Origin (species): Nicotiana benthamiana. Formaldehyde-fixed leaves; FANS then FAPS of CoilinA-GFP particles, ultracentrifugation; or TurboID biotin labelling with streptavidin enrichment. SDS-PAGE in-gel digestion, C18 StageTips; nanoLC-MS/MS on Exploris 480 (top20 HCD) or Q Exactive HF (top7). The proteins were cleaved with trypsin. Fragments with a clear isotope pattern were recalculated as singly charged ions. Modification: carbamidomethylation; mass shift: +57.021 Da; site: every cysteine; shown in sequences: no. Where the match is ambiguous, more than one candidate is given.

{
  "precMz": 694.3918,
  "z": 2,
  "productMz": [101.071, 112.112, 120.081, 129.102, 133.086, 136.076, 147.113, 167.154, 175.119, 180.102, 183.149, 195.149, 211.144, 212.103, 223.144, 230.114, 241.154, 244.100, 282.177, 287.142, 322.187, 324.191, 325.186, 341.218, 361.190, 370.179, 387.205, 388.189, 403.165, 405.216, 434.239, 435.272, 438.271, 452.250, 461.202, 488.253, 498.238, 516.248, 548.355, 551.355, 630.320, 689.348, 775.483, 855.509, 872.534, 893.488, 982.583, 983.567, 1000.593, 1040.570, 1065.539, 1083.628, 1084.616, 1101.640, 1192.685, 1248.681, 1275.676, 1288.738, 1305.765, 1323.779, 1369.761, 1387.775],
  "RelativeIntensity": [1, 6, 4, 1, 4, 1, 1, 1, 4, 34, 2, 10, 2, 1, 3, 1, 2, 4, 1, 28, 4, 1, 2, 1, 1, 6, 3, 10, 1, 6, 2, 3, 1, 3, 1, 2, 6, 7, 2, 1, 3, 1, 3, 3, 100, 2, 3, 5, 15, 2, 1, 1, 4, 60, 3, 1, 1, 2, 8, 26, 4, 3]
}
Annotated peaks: 175.119 -> y1 +R | 322.187 -> y2 +F | 435.272 -> y3 +I | 548.355 -> y4 +L | 775.483 -> y6 +IN | 872.534 -> y7 +P | 1000.593 -> y8 +Q | 1101.640 -> y9 +T | 1248.681 -> y10 +M(ox) | 287.142 -> b2 +(+26)-IM(ox) | 388.189 -> b3 +T | 516.248 -> b4 +Q | 855.509 -> y7-NH3 | 983.567 -> y8-NH3 | 1083.628 -> y9-H2O | 1084.616 -> y9-NH3 | 223.144 -> b2-CH4SO | 324.191 -> b3-CH4SO | 370.179 -> b3-H2O | 452.250 -> b4-CH4SO | 498.238 -> b4-H2O | 112.112 -> a1 | 488.253 -> a4 | 1387.775 -> prec | 183.149 -> internal PI-CO | 211.144 -> internal PI | 212.103 -> internal TQ-H2O | 230.114 -> internal TQ | 325.186 -> internal PIN | 341.218 -> internal INL | 438.271 -> internal PINL | 551.355 -> internal PINLI | 101.071 -> Q immonium | 120.081 -> F immonium
Candidates:
  (+26)-IM(ox)TQPINLIFR - 0.80
  other - 0.20
Precursor neutral mass: 1386.769 Da